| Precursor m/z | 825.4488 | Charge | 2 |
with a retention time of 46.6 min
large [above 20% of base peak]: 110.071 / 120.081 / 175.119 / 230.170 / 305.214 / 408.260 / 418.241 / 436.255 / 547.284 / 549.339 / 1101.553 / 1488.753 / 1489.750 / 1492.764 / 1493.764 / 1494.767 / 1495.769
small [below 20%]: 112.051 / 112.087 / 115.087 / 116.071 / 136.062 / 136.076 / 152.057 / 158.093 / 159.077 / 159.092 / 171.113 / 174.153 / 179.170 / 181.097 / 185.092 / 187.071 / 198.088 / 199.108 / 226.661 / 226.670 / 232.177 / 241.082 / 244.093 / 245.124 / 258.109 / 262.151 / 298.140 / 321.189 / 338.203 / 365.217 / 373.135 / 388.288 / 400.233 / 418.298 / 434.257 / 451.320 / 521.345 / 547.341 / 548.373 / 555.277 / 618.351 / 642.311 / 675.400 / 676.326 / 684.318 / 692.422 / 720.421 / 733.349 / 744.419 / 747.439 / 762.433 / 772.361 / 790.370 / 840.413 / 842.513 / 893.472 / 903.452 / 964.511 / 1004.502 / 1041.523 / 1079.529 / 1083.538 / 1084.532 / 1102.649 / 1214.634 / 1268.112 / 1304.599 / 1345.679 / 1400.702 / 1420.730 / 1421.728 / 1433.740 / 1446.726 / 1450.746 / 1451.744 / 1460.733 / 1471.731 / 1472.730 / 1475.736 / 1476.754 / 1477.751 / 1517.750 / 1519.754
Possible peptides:
* [TMTpro]-MLPTLGGEEGVSR 0.99
Explained intensity: 43% | Bonds covered: 11 of 12 | Source protein: General transcription factor 3C polypeptide 5 (GTF3C5, Q9Y5Q8) | Location: 39-51 | Taxon: Homo sapiens | Precursor neutral mass: 1648.883 Da | Order not shown by the fragments: G10-V11
Ions assigned: b1 at 436.255; y11 at 1101.553; y4 at 418.241; b2 at 549.339; intact tag at 305.214; y1 at 175.119; a1 at 408.260; y5 at 547.284; y8 at 790.370; y12 at 1214.634; immonium R-NH3 at 112.087; y2-NH3 at 245.124; y11-NH3 at 1084.532; y1-NH3 at 158.093; GGE internal at 244.093; y9 at 903.452; b4 at 747.439; y10 at 1004.502; PTLGGE internal at 555.277; y2 at 262.151; a2 at 521.345; y11-H2O at 1083.538; y7 at 733.349; GGEE internal at 373.135; b5-H2O at 842.513; y8-H2O at 772.361; y4-H2O at 400.233; y6 at 676.326

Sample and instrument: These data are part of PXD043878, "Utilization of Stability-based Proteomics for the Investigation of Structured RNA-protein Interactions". Taxonomy: Homo sapiens. Recorded for this sample: strain: LNCaP; material: nuclear lysate. Cleavage enzyme: trypsin. The mass spectrometer used was Orbitrap Exploris 480, with HCD as the fragmentation method.